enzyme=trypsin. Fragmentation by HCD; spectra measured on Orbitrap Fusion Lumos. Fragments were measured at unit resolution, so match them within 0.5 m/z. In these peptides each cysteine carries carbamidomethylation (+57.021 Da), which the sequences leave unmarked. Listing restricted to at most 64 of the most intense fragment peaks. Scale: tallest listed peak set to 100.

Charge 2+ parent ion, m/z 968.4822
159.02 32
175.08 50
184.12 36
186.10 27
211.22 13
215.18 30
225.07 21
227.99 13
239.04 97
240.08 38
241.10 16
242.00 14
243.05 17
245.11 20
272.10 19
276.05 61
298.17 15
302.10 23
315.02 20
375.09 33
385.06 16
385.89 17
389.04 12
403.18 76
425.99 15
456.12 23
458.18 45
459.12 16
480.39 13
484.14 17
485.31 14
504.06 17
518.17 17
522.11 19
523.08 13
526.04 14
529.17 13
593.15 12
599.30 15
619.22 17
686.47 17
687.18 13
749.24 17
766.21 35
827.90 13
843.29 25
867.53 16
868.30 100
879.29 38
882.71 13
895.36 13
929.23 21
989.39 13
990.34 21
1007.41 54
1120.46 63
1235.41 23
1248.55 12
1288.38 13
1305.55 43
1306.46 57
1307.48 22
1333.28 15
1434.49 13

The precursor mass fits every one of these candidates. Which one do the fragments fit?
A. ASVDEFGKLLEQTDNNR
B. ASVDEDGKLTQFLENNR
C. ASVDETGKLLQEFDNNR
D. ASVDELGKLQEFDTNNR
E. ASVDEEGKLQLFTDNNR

ASVDEEGKLQLFTDNNR, option E. Tally of matched b and y ions: 7 for A, 5 for B, 6 for C, 8 for D and 15 for E.

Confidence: very high
Matched peaks: 159.02 (b2); 175.08 (y1); 272.10 (y2-NH3); 385.06 (y3-H2O); 403.18 (y3); 484.14 (b5-H2O); 504.06 (y8 2+); 518.17 (y4); 529.17 (b10 2+); 619.22 (y5); 749.24 (y6-NH3); 766.21 (y6); 879.29 (y7); 929.23 (b9); 989.39 (y8-H2O); 990.34 (y8-NH3); 1007.41 (y8); 1120.46 (y9); 1248.55 (y10); 1305.55 (y11); 1434.49 (y12)